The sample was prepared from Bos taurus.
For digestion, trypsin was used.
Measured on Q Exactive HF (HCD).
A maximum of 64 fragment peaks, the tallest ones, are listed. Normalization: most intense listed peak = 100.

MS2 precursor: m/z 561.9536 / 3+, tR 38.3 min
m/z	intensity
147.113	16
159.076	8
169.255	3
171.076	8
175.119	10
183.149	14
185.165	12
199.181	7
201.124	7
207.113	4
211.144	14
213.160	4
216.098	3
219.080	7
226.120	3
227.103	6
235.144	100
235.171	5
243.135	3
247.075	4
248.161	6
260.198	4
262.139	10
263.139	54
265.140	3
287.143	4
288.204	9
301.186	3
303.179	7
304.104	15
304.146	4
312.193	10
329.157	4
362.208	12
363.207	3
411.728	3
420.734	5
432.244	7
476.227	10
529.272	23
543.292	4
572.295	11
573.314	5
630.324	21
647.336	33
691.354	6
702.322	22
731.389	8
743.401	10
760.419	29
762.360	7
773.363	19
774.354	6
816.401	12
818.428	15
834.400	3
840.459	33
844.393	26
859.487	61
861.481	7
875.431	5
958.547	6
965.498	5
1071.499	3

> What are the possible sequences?
RGDFPEAAPLTPEQR
ID confidence: 99%

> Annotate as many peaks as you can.
y7 (840.459); b8 (844.393); y4 (529.272); b6 (702.322); y5 (630.324); b7 (773.363); a8 (816.401); y6 (743.401); y1 (175.119); PLT internal (312.193); b4 (476.227); y2 (303.179); y9-NH3 (965.498); y7++ (420.734); b3 (329.157); b5++ (287.143); y4++ (265.140); y7-H2O++ (411.728)

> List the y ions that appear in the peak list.
y1, y2, y4, y5, y6 and y7.